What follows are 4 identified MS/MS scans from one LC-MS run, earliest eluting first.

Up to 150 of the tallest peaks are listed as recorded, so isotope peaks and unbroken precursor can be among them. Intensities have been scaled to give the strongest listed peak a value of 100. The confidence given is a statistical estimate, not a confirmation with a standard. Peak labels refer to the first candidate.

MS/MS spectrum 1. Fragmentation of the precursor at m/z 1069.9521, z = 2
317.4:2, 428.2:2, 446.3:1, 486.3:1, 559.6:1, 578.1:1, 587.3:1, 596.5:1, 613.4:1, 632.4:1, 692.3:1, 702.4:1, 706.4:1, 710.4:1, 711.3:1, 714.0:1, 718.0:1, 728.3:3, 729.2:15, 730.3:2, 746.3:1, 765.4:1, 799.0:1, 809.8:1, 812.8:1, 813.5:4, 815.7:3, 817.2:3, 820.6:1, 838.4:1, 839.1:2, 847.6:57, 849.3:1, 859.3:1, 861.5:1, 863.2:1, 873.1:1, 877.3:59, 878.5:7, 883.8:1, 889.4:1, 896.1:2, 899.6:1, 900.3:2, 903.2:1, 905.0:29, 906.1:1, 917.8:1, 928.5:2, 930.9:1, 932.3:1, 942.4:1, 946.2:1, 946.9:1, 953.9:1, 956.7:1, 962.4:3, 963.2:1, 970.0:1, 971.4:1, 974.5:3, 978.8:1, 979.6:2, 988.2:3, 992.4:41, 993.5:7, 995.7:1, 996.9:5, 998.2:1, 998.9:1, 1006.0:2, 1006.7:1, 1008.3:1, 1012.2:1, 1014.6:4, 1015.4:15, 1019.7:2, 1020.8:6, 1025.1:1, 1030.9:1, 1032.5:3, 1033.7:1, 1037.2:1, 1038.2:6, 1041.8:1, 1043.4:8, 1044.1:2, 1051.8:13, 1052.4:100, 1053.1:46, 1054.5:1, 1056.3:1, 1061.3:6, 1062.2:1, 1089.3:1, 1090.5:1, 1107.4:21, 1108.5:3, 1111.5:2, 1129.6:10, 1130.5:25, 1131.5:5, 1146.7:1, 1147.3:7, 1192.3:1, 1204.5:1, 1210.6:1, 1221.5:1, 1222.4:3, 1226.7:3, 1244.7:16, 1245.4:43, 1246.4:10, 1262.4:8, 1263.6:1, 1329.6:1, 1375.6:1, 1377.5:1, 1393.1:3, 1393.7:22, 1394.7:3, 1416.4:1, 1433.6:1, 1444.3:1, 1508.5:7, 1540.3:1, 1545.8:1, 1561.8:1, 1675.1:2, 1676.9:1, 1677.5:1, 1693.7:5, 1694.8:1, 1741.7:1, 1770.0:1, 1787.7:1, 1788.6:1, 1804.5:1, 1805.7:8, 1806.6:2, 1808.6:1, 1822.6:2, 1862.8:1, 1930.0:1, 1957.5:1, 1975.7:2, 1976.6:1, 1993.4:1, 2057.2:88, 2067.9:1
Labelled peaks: 877.3: y8, 992.4: y9 +N[Deamidated], 1107.4: y10 +D, 1222.4: y11 +D, 1393.7: y13 +GN, 1508.5: y14 +D, 905.0: y17++ +DGK, 962.4: y18++ +D, 1006.0: y19++ +S, 1032.5: b10, 1147.3: b11 +D, 1262.4: b12 +N[Deamidated], 974.5: y9-H2O, 728.3: b7-H2O, 729.2: b7-NH3, 900.3: b9-NH3, 1015.4: b10-NH3, 1130.5: b11-NH3, 1245.4: b12-NH3, 1805.7: b17-NH3, 847.6: y16++ or b16++, 730.3: b7-NH3 iso1, 878.5: y8 iso1, 993.5: y9 iso1, 1108.5: y10 iso1, 1131.5: b11-NH3 iso1, 1246.4: b12-NH3 iso1, 1394.7: y13 iso1, 1806.6: b17-NH3 iso1
Sequence: QSDDGKDGNDDN[Deamidated]GNM[Oxidation]LEGLK (high)
Molecular formula: C82H131N25O40S
Calculated mass: 2137.8706 Da
Bonds covered: 9 of 19
Species: Trichonephila clavipes

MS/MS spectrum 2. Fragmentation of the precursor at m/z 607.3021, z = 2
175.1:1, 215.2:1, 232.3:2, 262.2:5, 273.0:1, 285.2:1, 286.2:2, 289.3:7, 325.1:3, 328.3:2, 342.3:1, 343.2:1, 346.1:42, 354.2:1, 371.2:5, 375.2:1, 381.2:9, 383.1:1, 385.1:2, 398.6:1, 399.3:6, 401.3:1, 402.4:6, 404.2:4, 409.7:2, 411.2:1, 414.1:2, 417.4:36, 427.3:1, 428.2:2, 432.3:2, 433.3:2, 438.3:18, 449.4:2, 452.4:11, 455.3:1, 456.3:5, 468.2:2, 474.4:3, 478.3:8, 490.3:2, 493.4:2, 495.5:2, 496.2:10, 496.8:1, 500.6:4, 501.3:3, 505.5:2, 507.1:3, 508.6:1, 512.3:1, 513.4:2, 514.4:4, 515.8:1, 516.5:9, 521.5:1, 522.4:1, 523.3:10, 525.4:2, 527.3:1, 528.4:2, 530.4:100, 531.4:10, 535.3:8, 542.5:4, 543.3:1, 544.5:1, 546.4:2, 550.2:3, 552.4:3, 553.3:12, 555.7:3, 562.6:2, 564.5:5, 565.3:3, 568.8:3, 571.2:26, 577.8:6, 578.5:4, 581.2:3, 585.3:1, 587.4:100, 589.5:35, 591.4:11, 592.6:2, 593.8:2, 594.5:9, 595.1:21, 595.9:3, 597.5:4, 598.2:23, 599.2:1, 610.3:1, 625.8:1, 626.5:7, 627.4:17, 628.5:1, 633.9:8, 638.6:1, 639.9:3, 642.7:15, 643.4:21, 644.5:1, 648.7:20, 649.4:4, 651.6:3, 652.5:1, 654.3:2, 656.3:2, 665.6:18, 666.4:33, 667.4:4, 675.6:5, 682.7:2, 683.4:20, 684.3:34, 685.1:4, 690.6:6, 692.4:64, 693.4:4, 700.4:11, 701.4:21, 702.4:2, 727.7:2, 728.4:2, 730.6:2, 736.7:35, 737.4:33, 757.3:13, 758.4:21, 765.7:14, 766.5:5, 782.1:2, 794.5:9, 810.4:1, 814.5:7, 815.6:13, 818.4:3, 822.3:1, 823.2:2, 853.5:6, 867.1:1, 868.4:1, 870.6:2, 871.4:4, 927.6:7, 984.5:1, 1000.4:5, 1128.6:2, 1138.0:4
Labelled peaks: 232.3: y2 +GR, 289.3: y3 +G, 346.1: y4 +G, 530.4: y6 +PS, 643.4: y7 +I, 758.4: y8 +N[Deamidated], 871.4: y9 +L, 286.2: b5, 456.3: b7 +GL, 571.2: b8 +N[Deamidated], 684.3: b9 +I, 853.5: y9-H2O, 325.1: b6-H2O, 438.3: b7-H2O, 428.2: a7, 656.3: a9, 598.2: precursor-H2O++, 531.4: y6 iso1, 644.5: y7 iso1
Sequence: GGGGGGLN[Deamidated]IPSGGGR (fairly high) / GGGGGGLNIPSGGGR selected as M+1 (very low)
The 1 Da shift has two readings: isotope or deamidation.
Molecular formula: C48H80N18O19
Calculated mass: 1212.5847 Da
Bonds covered: 8 of 14
Species: Trichonephila clavipes

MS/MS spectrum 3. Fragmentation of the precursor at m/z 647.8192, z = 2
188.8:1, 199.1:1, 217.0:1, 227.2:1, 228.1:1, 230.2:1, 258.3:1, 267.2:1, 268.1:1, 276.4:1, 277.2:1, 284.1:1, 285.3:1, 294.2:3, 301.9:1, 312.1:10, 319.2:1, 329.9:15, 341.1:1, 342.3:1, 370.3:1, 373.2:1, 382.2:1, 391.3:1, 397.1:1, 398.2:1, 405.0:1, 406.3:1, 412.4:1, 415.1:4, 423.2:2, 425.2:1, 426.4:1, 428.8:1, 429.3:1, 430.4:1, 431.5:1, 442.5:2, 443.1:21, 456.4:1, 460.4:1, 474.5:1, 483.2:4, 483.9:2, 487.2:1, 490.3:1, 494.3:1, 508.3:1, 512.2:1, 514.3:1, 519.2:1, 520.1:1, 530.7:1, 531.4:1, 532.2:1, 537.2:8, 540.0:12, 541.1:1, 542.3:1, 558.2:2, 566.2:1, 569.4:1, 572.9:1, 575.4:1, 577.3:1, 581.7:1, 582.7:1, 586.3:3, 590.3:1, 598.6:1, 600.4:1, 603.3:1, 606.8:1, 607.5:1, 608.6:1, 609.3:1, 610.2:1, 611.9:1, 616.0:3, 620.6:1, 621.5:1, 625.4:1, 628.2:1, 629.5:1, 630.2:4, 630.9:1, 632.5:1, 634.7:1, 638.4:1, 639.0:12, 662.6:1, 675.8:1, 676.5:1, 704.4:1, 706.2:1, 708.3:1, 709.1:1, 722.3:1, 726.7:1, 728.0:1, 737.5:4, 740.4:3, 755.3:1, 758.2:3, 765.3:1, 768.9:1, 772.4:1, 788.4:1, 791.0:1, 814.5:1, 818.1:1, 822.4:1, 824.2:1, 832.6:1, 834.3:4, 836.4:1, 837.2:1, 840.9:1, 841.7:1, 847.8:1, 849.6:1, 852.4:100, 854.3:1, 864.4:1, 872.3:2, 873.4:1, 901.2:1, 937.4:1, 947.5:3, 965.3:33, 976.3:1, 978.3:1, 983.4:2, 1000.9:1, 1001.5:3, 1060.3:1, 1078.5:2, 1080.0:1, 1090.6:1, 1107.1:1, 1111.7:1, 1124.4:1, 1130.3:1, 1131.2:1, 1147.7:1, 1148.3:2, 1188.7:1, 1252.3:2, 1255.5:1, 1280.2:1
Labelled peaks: 294.2: y2 +M[Oxidation]K, 537.2: y4 +NE, 737.5: y6 +SI, 852.4: y7 +N[Deamidated], 965.3: y8 +I, 483.2: y8++, 1078.5: y9 +L, 540.0: y9++, 329.9: b3 +DTL, 443.1: b4 +I, 758.2: b7 +N[Deamidated]SI, 1001.5: b9 +NE, 1148.3: b10 +M[Oxidation], 834.3: y7-H2O, 947.5: y8-H2O, 312.1: b3-H2O, 740.4: b7-H2O, 415.1: a4, 639.0: precursor-H2O++
Sequence: DTLIN[Deamidated]SINEM[Oxidation]K (high)
Molecular formula: C53H91N13O22S
Calculated mass: 1293.6122 Da
Bonds covered: 7 of 10

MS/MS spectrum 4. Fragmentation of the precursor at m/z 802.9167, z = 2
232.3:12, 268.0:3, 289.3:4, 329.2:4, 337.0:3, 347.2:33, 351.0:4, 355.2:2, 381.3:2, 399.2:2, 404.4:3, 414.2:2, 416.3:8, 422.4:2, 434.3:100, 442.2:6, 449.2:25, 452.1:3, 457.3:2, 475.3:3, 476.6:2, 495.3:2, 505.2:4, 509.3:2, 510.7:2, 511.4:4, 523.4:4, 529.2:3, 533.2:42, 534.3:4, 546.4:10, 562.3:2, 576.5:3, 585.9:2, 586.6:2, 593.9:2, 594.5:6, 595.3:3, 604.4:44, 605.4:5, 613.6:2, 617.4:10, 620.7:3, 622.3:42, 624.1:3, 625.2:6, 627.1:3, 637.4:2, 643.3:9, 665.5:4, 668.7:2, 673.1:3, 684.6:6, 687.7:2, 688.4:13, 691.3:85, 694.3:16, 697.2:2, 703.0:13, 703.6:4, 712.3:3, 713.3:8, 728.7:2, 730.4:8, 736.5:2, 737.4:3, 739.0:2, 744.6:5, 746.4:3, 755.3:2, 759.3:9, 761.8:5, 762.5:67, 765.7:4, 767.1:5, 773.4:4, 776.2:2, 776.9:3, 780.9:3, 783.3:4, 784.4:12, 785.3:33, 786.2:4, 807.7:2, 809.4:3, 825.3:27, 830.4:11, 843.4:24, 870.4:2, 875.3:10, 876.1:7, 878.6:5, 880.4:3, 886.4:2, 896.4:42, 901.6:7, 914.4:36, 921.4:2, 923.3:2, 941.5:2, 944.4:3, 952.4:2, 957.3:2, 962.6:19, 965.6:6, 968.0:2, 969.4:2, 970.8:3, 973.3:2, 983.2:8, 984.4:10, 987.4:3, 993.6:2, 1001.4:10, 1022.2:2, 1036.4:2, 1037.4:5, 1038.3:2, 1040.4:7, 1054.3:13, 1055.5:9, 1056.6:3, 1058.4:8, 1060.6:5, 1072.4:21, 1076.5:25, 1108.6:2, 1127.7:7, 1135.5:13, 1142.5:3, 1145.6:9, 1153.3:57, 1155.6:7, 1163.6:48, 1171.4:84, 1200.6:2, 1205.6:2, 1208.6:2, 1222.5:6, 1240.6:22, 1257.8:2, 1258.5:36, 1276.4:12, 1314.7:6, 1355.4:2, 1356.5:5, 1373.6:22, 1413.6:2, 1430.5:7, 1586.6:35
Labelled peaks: 232.3: y2 +GR, 347.2: y3 +N[Deamidated], 434.3: y4 +S, 533.2: y5 +V, 604.4: y6 +A, 691.3: y7 +S, 762.5: y8 +A, 875.3: y9 +L, 962.6: y10 +S, 1076.5: y11 +N, 1163.6: y12 +S, 1276.4: y13 +L, 703.0: y14++ +Q, 442.2: b4, 529.2: b5 +S, 643.3: b6 +N, 730.4: b7 +S, 843.4: b8 +L, 914.4: b9 +A, 1001.4: b10 +S, 1072.4: b11 +A, 1171.4: b12 +V, 1258.5: b13 +S, 1373.6: b14 +N[Deamidated], 944.4: y10-H2O, 1058.4: y11-H2O, 1145.6: y12-H2O, 625.2: b6-H2O, 712.3: b7-H2O, 713.3: b7-NH3, 825.3: b8-H2O, 896.4: b9-H2O, 984.4: b10-NH3, 1240.6: b13-H2O, 1413.6: b15-NH3, 534.3: y5 iso1, 605.4: y6 iso1
Sequence: ISQLSNSLASAVSN[Deamidated]GR (high)
Molecular formula: C65H113N21O26
Calculated mass: 1603.8166 Da
Bonds covered: 13 of 15

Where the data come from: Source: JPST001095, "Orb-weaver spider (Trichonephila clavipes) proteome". Species sampled: Trichonephila clavipes. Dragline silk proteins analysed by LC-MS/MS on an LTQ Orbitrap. Sample conditions: material: dragline silk. The proteins underwent trypsin digestion. Mass spectrometer used: LTQ Orbitrap. Fragment tolerance: 0.5 m/z.